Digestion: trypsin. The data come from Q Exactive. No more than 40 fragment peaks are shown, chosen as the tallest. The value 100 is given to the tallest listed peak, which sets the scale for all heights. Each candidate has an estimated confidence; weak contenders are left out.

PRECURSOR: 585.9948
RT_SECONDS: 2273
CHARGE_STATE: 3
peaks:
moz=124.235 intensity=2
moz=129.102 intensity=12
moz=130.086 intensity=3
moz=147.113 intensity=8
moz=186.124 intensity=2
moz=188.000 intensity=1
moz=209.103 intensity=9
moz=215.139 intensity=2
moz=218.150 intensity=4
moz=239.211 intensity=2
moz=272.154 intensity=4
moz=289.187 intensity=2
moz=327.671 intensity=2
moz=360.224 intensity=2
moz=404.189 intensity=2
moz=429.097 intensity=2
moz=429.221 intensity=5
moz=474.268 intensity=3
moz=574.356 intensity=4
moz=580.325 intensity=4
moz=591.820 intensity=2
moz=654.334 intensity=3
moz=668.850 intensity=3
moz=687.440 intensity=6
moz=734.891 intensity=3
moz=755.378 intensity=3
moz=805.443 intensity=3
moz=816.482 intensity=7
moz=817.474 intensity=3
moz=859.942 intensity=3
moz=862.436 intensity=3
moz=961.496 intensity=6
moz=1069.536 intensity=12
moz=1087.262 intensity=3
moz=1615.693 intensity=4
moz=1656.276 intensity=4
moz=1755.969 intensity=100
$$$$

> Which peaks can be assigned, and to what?
y1-H2O at 129.10, y1-NH3 at 130.09, y1 at 147.11, y2 at 218.15, y3 at 289.19, b6++ at 327.67, y4 at 360.22, b4 at 429.22, y6 at 574.36, prec-NH3+++ at 580.33, b11++ at 591.82, b6 at 654.33, y7 at 687.44, b7 at 755.38, b16++ at 805.44, y8 at 816.48, b10 at 1069.54, prec at 1755.97

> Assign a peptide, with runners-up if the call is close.
TGRNPQTGKEITIAAAK
Estimated probability: 99%